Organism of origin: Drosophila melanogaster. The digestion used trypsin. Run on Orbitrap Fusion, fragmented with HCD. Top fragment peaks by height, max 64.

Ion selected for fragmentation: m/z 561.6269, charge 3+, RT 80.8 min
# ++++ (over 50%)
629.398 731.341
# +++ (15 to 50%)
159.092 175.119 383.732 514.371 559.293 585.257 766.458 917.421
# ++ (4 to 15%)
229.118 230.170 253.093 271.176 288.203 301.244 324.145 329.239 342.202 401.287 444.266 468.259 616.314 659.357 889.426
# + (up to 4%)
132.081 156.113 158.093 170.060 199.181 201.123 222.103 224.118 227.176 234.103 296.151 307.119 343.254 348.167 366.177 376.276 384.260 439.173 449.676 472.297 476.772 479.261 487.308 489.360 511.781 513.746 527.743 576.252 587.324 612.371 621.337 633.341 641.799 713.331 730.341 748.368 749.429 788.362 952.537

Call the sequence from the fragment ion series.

Precursor (3+) at m/z 561.6269: neutral mass 1681.859 Da.

The y ions, taken from the C-terminus, build up from water plus a proton (19.018):
y1 175.119: +156.101 = R
y2 288.203: +113.084 = L/I
y3 401.287: +113.084 = L/I
y4 514.371: +113.084 = L/I
y5 629.398: +115.027 = D
y6 766.458: +137.060 = H
y7 952.537: +186.079 = W
Remaining mass between the last y ion and MH+: 730.33 = a stretch of undetermined residues

Series: b; read from: N-terminus; start: a proton (1.007):
b1 329.239: +328.232 = V with the terminal +229.16
b2 444.266: +115.027 = D
b3 559.293: +115.027 = D
b4 616.314: +57.021 = G
b5 731.341: +115.027 = D
b6 917.421: +186.080 = W

The peptide (+229.16)-VDDGDWHDLILR is the match, with a theoretical mass of 1681.863 Da. The steps do not tell L from I, so the letters chosen there are not shown by the ladders.

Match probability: 0.99
Peak identities:
158.093,y1-NH3
159.092,imm. W
175.119,y1
199.181,internal-LI-CO
201.123,internal-DL-CO
227.176,internal-LI
229.118,internal-DL
230.170,intact tag
253.093,internal-HD
271.176,y2-NH3
288.203,y2
296.151,internal-WH-CO
301.244,a1
324.145,internal-WH
329.239,b1
342.202,internal-DLI
366.177,internal-HDL
383.732,y6++
384.260,y3-NH3
401.287,y3
439.173,internal-DWH
444.266,b2
468.259,y7-NH3++
476.772,y7++
479.261,internal-HDLI
514.371,y4
527.743,b7++
559.293,b3
576.252,b8-H2O++
585.257,b8++
612.371,y5-NH3
616.314,b4
629.398,y5
641.799,b9++
713.331,b5-H2O
731.341,b5
749.429,y6-NH3
766.458,y6
889.426,a6
917.421,b6
952.537,y7